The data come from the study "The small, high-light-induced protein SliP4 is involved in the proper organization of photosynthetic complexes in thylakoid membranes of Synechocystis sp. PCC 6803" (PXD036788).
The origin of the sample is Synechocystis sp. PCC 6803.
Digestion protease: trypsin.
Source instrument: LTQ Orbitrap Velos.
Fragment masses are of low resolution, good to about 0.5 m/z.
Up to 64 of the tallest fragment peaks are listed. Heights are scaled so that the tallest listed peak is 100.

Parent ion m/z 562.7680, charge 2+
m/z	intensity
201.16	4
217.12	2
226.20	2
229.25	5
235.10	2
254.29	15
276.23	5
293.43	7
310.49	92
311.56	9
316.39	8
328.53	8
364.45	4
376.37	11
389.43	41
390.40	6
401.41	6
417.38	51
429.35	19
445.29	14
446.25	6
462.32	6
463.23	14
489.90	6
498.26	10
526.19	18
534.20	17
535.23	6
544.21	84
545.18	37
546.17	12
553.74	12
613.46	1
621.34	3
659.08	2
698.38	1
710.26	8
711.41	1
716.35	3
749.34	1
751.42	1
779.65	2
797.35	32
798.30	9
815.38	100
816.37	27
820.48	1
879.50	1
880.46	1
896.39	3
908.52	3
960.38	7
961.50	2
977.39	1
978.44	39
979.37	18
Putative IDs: {"EVVSM[Oxidation]PGVYQ": "highly likely, 85%", "EVVSMP[Oxidation]GVYQ": "less likely, 10%"}
Chemical formula: C49H77N11O17S | Monoisotopic mass: 1123.5220 Da | Matched intensity: 49% | Cleavages seen: 6 of 9 | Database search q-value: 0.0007 | Order taken from the database: E1-V2, M5-G7
Assignments (top candidate): 710.26: y6+; 797.35: y7+; 896.39: y8+; 229.25: b2+; 716.35: b7+; 815.38: b8+; 978.44: b9+; 544.21: b5-H2O+; 960.38: b9-H2O+; 201.16: a2+; 553.74: precursor-H2O++; 545.18: b5-H2O+ isotope; 711.41: y6+ isotope; 798.30: y7+ isotope; 816.37: b8+ isotope; 961.50: b9-H2O+ isotope; 979.37: b9+ isotope